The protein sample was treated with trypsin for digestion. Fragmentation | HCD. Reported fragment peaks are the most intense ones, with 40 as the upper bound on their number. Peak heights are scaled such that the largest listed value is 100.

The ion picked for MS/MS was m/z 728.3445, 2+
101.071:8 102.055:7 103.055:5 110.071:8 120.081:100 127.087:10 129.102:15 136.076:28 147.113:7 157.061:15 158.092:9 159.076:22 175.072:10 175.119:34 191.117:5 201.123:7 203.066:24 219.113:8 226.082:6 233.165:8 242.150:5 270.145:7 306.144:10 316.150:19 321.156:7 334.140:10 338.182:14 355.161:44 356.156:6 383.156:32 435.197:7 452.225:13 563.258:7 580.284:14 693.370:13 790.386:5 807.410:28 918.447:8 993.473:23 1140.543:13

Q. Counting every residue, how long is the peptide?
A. Peptide length = 11 residues.

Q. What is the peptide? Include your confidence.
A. SDLFE[Carbamidomethyl]NLQNYR [90%]

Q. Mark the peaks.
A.
- 101.071: imm(Q)
- 120.081: imm(F)
- 136.076: imm(Y)
- 158.092: y1-NH3
- 175.072: a2
- 175.119: y1
- 203.066: b2
- 242.150: internal LQ
- 306.144: internal FE[Carbamidomethyl]-CO
- 316.150: b3
- 321.156: y2-NH3
- 334.140: internal FE[Carbamidomethyl]
- 338.182: y2
- 435.197: y3-NH3
- 452.225: y3
- 563.258: y4-NH3
- 580.284: y4
- 693.370: y5
- 790.386: y6-NH3
- 807.410: y6
- 993.473: y7
- 1140.543: y8

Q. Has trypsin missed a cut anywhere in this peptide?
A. No.

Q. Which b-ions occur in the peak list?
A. b2 and b3.

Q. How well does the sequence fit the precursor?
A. Theoretical m/z 728.3468; mass error -3.1 ppm.